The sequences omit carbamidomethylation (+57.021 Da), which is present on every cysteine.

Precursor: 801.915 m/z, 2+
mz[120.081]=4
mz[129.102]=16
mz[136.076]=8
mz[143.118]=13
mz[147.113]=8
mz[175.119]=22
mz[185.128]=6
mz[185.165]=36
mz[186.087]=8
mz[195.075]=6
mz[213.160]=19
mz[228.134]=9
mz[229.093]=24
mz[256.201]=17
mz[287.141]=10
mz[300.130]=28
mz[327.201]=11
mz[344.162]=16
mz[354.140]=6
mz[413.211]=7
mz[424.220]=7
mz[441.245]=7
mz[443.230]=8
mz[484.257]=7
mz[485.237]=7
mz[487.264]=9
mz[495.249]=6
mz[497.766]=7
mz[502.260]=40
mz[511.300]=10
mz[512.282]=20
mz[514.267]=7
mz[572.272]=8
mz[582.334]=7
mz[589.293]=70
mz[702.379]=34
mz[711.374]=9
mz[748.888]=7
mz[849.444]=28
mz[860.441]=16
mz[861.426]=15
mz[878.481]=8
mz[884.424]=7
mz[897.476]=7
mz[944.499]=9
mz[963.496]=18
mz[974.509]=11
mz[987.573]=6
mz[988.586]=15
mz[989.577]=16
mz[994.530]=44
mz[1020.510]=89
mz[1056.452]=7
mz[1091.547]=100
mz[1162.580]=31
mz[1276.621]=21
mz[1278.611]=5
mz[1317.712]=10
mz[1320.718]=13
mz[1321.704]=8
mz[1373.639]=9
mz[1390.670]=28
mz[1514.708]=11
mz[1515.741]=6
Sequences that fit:
1) VINNAAGNFISPTER | 99%
Modified residues: none | Theoretical neutral mass: 1601.8162 Da | Share of listed intensity explained: 64% | Bond coverage: 11 of 14 | From protein: 2,4-dienoyl-CoA reductase [(3E)-enoyl-CoA-producing], mitochondrial (DECR1, Q16698) | Taxon: Homo sapiens | Residues the ladder does not order: V1-I2, P12-E14
Peak assignments: 120.081 (Imm-F), 175.119 (y1), 185.165 (a2), 186.087 (NA internal), 213.160 (b2), 228.134 (IN internal), 229.093 (NN internal), 300.130 (NNA internal), 327.201 (b3), 413.211 (INNA internal), 424.220 (b4-NH3), 441.245 (b4), 485.237 (y4-NH3), 502.260 (y4), 512.282 (b5), 572.272 (y5-NH3), 589.293 (y5), 702.379 (y6), 849.444 (y7), 884.424 (b9-NH3), 963.496 (y8), 1020.510 (y9), 1091.547 (y10), 1162.580 (y11), 1276.621 (y12), 1373.639 (y13-NH3), 1390.670 (y13)

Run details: The sample was prepared from Homo sapiens. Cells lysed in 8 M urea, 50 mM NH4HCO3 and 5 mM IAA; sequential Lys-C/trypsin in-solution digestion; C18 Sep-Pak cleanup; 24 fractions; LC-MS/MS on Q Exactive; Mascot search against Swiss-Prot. Sample conditions: run type: fraction series; strain: Hep3B; material: cells; health: hepatocellular carcinoma; method: Q Exactive, data-dependent LC-MS/MS; fraction: fraction 9. MS2 fragmentation method: HCD.